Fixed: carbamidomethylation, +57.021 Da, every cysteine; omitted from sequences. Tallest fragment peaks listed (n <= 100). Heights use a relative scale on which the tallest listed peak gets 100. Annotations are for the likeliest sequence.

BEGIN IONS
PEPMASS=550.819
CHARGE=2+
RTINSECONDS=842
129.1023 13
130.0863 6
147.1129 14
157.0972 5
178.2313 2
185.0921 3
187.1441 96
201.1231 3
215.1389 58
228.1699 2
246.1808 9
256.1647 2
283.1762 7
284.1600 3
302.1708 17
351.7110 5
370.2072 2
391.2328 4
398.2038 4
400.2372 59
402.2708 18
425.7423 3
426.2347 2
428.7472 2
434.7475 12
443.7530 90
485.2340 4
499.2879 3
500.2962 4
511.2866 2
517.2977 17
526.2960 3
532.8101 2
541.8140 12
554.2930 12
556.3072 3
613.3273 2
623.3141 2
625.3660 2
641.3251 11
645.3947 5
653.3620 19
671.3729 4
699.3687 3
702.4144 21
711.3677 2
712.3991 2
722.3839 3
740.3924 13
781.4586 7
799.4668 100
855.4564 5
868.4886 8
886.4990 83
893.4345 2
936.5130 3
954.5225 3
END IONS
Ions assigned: y1 = 147.11; y2 = 246.18; y4 = 402.27; y5 = 517.30; y6 = 645.39; y7 = 702.41; y7 2+ = 351.71; y8 = 799.47; y8 2+ = 400.24; y9 = 886.50; y9 2+ = 443.75; y10 2+ = 500.30; b2 = 215.14; b3 = 302.17; b7 = 699.37; b9 = 855.46; b10 = 954.52; y1-H2O = 129.10; y1-NH3 = 130.09; y2-H2O = 228.17; y9-H2O = 868.49; y9-H2O 2+ = 434.75; b3-H2O = 284.16; b10-H2O = 936.51; a2 = 187.14; a7 = 671.37; parent-H2O 2+ = 541.81; internal GV = 157.10; internal SP = 185.09; internal LS = 201.12; internal GVV = 256.16; internal PGK = 283.18; internal SPGK = 370.21; internal PGKN[Deamidated] = 398.20; internal PGKN[Deamidated]GV = 554.29
Proposed peptide: TLSPGKN[Deamidated]GVVK
Match probability: 99%
Mods: deamidation on N7 | Molecular formula: C48H85N13O16 | Calculated mass: 1099.6237 Da | Intensity explained: 88% | Bond coverage: 9 of 10 | Order taken from the database: G8-V9

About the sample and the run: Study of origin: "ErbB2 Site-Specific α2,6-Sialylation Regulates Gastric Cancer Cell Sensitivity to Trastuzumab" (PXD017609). Organism(s): Homo sapiens. ErbB2 immunoprecipitation, SDS-PAGE, ~185 kDa band excised, reduced, alkylated, in-gel trypsin digestion; nanoLC C18 on Orbitrap Fusion Lumos, top-10 DDA with HexNAc oxonium ion (m/z 204.087) triggered stepped HCD and CID. Sample details: material: ErbB2 immunoprecipitate, gel band. Protein cleavage by trypsin. How were the ions fragmented? By HCD.